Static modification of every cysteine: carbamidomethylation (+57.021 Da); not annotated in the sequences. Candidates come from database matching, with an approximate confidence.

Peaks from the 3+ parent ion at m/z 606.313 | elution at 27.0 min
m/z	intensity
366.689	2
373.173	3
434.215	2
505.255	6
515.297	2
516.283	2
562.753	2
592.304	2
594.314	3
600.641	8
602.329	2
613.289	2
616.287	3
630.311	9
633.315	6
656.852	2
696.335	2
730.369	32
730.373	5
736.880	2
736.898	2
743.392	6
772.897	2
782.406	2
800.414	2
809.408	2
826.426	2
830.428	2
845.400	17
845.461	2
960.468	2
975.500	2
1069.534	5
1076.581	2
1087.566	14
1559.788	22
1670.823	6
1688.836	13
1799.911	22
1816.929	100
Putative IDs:
1) KESGIDITKDPQAMQR: 0.50
2) KESGLDITKDPQAMQR: 0.50
The I/L forms fit the peaks equally well.
Observed mass: 1815.917 Da
Fragment matches, assuming the first:
366.689	2	unknown
373.173	3	internal SGID
434.215	2	y3+
505.255	6	y4+
515.297	2	unknown
516.283	2	unknown
562.753	2	unknown
592.304	2	unknown
594.314	3	y10++
600.641	8	p-NH3+++
602.329	2	unknown
613.289	2	b6-NH3+
616.287	3	y5-NH3+
630.311	9	b6+
633.315	6	y5+
656.852	2	b12++
696.335	2	unknown
730.369	32	y6+
730.373	5	unknown
736.880	2	y13++
736.898	2	unknown
743.392	6	b7+
772.897	2	unknown
782.406	2	unknown
800.414	2	unknown
809.408	2	unknown
826.426	2	b8-H2O+
830.428	2	unknown
845.400	17	y7+
845.461	2	unknown
960.468	2	unknown
975.500	2	unknown
1069.534	5	unknown
1076.581	2	unknown
1087.566	14	b10+
1559.788	22	y14+
1670.823	6	y15-H2O+
1688.836	13	y15+
1799.911	22	unknown
1816.929	100	p+

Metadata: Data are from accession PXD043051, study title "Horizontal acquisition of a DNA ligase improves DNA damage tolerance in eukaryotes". Organism: Adineta vaga. Experimental condition: material: whole animal soluble protein extract. The peptides result from digestion with trypsin. Spectra from timsTOF Pro.